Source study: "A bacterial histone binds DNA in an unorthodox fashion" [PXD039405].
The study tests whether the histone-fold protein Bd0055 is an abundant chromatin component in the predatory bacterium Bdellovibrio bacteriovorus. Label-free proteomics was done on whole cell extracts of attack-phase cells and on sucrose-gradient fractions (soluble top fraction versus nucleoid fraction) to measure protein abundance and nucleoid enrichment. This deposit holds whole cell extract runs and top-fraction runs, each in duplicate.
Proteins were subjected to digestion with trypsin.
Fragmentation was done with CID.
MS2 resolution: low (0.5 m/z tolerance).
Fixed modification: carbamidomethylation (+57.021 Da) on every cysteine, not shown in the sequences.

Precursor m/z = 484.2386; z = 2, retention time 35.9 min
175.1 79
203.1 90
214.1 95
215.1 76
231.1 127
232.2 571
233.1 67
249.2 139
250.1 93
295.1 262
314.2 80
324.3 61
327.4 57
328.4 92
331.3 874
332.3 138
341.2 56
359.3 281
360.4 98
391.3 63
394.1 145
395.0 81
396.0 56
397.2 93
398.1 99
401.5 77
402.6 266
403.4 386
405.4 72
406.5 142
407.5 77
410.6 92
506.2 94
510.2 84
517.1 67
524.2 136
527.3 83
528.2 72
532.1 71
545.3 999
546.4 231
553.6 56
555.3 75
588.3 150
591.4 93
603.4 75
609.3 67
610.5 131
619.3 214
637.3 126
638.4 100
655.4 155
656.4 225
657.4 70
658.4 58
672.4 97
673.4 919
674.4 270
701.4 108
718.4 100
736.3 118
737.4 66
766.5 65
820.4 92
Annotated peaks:
y1	175.1
y2	232.2
b2	295.1
y3-17	314.2
y3	331.3
b4-18	506.2
b4	524.2
y5-18	527.3
y5	545.3
y5 M+1	546.4
a5	609.3
b5-18	619.3
b5	637.3
y6-18	655.4
y6-17	656.4
y6-17 M+1	657.4
y6	673.4
y6 M+1	674.4
b6-18	718.4
b6	736.3
b6 M+1	737.4
y7	820.4
Interpretation: M(ox)M(ox)QTIVGR [99%]
Modifications: oxidation on M1 and oxidation on M2
Chemical formula: C38H70N12O13S2
Calculated monoisotopic mass: 966.4627 Da
Mass error: -0.0 ppm
Measured neutral mass: 966.463 Da
Residues the ladder does not order: none